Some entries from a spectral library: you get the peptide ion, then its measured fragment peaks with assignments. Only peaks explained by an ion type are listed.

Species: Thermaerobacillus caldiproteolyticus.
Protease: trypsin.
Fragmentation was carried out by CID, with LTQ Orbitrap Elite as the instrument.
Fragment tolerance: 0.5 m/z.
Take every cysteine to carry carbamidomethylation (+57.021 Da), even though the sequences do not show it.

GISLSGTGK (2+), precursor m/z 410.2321
143.19 206 a2
171.02 280 b2
258.10 76 b3
325.28 60 y7²⁺
353.17 87 b4-H2O
362.34 81 y4
363.39 12 y4 iso1
371.20 59 b4
401.27 760 p-H2O²⁺
440.37 33 b5-H2O
449.21 185 y5
450.27 22 y5 iso1
458.24 55 b5
562.31 112 y6
563.28 22 y6 iso1
649.30 999 y7
650.44 273 y7 iso1
ID confidence: very high, 99%

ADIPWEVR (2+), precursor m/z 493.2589
272.09 40 a3
274.32 25 y2
300.10 149 b3
343.69 334 y5²⁺
379.17 21 b4-H2O
400.24 200 y6²⁺
484.33 138 p-H2O²⁺
589.29 70 y4
590.37 16 y4 iso1
686.38 999 y5
687.35 281 y5 iso1
799.59 37 y6
800.44 12 y6 iso1
811.42 21 b7
ID confidence: very high, 99%